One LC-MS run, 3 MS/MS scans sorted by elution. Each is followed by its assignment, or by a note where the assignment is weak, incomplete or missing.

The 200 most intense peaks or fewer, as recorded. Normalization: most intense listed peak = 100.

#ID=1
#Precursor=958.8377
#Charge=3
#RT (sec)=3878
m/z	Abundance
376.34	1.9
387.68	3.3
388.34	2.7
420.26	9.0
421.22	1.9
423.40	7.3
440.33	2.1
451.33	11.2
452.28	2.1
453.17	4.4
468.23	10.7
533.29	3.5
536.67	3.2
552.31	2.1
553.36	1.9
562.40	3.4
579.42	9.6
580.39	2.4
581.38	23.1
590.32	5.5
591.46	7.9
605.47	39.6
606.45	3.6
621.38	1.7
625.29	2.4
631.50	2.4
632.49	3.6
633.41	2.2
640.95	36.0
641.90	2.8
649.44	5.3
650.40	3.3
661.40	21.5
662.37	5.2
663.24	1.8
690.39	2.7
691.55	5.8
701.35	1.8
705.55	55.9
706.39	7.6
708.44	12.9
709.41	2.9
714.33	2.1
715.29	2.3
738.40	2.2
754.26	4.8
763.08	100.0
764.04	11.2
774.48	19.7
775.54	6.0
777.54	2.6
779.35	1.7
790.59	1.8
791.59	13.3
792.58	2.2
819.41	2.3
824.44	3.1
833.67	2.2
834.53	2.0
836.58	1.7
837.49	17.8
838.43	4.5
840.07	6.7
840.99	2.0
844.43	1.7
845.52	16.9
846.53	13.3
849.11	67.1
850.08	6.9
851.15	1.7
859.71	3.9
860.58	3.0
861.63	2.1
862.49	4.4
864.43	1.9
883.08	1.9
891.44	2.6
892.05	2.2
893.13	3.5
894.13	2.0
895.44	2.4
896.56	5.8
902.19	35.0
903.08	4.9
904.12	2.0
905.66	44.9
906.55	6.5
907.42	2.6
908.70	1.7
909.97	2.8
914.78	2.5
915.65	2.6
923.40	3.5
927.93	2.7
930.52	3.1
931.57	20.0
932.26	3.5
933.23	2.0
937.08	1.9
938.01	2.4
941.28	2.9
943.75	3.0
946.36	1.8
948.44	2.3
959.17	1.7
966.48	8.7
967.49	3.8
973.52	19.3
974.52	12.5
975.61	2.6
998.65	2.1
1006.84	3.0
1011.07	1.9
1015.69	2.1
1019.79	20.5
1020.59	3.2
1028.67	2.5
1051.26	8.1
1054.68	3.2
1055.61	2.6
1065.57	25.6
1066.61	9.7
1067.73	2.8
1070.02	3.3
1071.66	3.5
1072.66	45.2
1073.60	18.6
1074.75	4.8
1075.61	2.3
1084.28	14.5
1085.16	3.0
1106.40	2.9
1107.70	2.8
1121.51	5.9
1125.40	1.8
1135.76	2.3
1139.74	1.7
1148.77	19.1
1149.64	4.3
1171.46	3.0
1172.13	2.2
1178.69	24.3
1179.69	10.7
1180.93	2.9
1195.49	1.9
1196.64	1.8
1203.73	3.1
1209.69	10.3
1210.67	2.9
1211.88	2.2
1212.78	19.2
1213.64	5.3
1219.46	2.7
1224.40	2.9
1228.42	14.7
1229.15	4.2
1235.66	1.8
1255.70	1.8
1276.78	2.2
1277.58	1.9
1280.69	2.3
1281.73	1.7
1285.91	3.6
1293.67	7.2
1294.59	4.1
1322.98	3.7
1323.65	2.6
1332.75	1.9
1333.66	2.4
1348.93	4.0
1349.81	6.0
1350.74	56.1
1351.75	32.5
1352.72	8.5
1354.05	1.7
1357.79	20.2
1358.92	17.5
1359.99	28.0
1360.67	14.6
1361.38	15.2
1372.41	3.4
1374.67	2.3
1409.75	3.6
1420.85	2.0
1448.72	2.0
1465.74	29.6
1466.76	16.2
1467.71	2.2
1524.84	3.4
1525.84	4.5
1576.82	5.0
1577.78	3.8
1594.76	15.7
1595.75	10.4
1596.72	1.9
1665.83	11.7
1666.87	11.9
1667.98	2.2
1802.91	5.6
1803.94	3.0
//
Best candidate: [TMTpro]-DLGALAQVHAEN[Deamidated]GDIVEEEQK[TMTpro] (confidence 99%)
Formula: C111[13C]14H202N28[15N]4O44
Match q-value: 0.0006
Order not shown by the fragments: none
Peak labels: 420.26 b1; 421.22 b1 iso1; 451.33 y1; 452.28 y1 iso1; 533.29 b2; 579.42 y2; 580.39 y2 iso1; 590.32 b3; 605.47 b9(2+); 640.95 b10(2+); 661.40 b4; 662.37 b4 iso1; 690.39 y3-H2O; 705.55 b11(2+); 708.44 y3; 709.41 y3 iso1; 763.08 b12(2+); 774.48 b5; 775.54 b5 iso1; 791.59 b13(2+); 837.49 y4; 838.43 y4 iso1; 845.52 b6; 849.11 b14(2+); 902.19 y13(2+); 905.66 b15(2+); 966.48 y5; 967.49 y5 iso1; 973.52 b7; 974.52 b7 iso1; 1019.79 b17(2+); 1051.26 y16(2+); 1054.68 b8-H2O; 1065.57 y6; 1066.61 y6 iso1; 1072.66 b8; 1073.60 b8 iso1; 1084.28 b18(2+); 1148.77 b19(2+); 1178.69 y7; 1179.69 y7 iso1; 1209.69 b9; 1210.67 b9 iso1; 1212.78 b20(2+); 1228.42 y20(2+); 1280.69 b10; 1281.73 b10 iso1; 1293.67 y8; 1294.59 y8 iso1; 1350.74 y9; 1351.75 y9 iso1; 1409.75 b11; 1465.74 y10; 1466.76 y10 iso1; 1524.84 b12; 1594.76 y11; 1595.75 y11 iso1; 1665.83 y12; 1666.87 y12 iso1; 1802.91 y13; 1803.94 y13 iso1

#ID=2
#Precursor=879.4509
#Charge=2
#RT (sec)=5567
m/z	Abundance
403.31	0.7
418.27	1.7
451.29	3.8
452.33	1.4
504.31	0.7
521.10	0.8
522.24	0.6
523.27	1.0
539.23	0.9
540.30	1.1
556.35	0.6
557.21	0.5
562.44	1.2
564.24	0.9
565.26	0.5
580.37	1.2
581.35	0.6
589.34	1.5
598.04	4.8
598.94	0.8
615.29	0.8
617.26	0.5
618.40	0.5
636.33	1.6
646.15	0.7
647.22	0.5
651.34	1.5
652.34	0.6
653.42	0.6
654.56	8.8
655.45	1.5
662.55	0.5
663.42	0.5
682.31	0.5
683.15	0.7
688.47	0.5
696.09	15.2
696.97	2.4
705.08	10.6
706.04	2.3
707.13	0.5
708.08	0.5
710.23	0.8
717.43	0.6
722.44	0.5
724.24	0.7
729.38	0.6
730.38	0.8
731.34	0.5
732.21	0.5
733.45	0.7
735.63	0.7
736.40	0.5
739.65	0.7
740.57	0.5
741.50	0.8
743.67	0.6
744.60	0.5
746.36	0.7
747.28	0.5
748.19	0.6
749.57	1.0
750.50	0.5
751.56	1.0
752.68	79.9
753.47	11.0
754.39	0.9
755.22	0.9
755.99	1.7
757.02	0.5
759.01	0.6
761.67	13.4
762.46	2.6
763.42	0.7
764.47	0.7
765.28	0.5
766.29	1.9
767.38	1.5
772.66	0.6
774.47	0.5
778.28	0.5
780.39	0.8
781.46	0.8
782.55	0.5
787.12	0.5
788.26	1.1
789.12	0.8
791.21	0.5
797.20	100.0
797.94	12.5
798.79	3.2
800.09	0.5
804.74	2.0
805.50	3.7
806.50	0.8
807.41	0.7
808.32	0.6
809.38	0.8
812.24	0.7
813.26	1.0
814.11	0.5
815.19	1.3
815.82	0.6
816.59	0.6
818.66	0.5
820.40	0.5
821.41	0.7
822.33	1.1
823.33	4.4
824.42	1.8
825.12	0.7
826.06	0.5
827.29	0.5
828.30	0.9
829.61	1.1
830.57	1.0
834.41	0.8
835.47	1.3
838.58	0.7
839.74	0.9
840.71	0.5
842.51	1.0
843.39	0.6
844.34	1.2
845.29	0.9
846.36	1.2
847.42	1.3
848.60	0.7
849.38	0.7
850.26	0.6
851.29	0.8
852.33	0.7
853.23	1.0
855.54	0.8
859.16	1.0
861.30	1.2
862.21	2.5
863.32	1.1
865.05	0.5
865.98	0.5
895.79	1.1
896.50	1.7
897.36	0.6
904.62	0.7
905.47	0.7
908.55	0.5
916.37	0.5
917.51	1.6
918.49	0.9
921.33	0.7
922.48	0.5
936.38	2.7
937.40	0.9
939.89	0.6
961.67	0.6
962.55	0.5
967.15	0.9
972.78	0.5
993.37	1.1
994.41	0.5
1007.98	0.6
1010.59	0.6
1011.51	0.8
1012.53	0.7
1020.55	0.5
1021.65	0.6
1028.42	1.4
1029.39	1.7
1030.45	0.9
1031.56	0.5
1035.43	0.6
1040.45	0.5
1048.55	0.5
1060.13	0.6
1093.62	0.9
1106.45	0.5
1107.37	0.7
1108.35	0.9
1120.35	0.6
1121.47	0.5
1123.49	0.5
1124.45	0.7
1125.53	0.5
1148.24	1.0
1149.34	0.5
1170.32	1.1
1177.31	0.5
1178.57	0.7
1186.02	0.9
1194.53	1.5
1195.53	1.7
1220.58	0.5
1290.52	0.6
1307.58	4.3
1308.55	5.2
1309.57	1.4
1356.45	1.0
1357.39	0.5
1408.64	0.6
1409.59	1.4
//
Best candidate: [TMTpro]-YAGPEDDAAITLAF (confidence 75%)
Peak labels: 451.29 y4; 452.33 y4 iso1; 936.38 y9; 937.40 y9 iso1; 1307.58 b10

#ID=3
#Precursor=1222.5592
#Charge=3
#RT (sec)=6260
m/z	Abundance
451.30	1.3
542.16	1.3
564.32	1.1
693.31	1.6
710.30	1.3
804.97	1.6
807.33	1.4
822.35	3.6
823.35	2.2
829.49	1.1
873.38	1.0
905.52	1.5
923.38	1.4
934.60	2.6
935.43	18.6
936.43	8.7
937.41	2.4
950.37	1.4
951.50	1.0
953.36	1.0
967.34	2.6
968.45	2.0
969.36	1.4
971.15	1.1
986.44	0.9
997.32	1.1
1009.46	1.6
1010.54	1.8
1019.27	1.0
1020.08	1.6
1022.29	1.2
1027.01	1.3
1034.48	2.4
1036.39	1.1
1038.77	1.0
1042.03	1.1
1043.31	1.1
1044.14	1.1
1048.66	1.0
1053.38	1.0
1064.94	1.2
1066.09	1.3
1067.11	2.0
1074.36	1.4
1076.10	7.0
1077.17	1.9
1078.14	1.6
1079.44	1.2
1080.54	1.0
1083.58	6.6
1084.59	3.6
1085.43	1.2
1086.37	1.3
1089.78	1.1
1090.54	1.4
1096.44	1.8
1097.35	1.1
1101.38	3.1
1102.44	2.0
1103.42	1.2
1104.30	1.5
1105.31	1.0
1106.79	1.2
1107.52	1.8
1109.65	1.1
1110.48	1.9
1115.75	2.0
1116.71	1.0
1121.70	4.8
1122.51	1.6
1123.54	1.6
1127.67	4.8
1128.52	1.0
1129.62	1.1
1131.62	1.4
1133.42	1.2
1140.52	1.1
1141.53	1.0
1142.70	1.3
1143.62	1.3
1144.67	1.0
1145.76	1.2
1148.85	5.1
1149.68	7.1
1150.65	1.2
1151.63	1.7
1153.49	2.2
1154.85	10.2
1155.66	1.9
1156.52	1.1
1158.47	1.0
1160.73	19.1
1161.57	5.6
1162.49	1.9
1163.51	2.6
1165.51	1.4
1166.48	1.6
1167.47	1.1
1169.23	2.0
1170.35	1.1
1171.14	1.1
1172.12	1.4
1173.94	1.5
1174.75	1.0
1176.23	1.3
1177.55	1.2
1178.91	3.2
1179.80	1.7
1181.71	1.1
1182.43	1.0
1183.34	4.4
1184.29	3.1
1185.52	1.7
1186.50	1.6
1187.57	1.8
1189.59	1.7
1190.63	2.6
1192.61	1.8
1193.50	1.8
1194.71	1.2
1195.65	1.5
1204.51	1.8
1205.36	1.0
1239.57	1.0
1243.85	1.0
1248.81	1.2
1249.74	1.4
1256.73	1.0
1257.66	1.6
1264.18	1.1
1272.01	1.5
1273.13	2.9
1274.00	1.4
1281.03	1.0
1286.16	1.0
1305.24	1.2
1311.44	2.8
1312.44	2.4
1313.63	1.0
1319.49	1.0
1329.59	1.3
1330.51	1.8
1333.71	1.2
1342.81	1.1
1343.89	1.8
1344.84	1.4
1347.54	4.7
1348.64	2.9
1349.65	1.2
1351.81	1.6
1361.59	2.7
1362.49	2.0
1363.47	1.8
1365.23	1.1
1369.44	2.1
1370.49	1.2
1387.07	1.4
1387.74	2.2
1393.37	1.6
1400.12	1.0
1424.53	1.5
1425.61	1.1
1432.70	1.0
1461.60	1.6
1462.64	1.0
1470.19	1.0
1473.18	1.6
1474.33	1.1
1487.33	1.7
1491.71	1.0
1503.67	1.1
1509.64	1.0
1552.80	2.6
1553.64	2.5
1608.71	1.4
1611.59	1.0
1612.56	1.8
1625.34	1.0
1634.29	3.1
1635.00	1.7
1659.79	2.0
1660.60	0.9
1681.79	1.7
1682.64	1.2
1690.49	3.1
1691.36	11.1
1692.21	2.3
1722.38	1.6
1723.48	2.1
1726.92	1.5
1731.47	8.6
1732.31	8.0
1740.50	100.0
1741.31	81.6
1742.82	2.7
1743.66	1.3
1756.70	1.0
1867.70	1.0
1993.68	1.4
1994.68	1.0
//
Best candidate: [TMTpro]-C[Carbamidomethyl]VEELPEWNFDGSSTLQSEGSNSDMYLVPA (confidence 90%)
Formula: C152[13C]7H238N36[15N]2O57S2
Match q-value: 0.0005
Order not shown by the fragments: C1-E4, P6-W8, N9-Q17, S18-E19, G20-M25, L27-V28, P29-A30
Peak labels: 822.35 b4; 823.35 b4 iso1; 935.43 b5; 936.43 b5 iso1; 1076.10 b16-H2O(2+); 1153.49 y11; 1347.54 b8; 1348.64 b8 iso1; 1369.44 y13; 1370.49 y13 iso1; 1552.80 b25(2+); 1634.29 b26(2+); 1731.47 b28-H2O(2+); 1740.50 b28(2+)

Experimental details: The sample was obtained from Homo sapiens. The sample: material: retina (macular punch inferior to fovea); mixed in multiplex: post-mortem interval 12 h and 18 h, 7 donors; fraction: high pH fraction 21% acetonitrile. Proteins were cut into peptides with trypsin. The peptide ions were fragmented by CID; the mass spectrometer was Orbitrap Eclipse. Fragment m/z values are accurate only to about 0.5.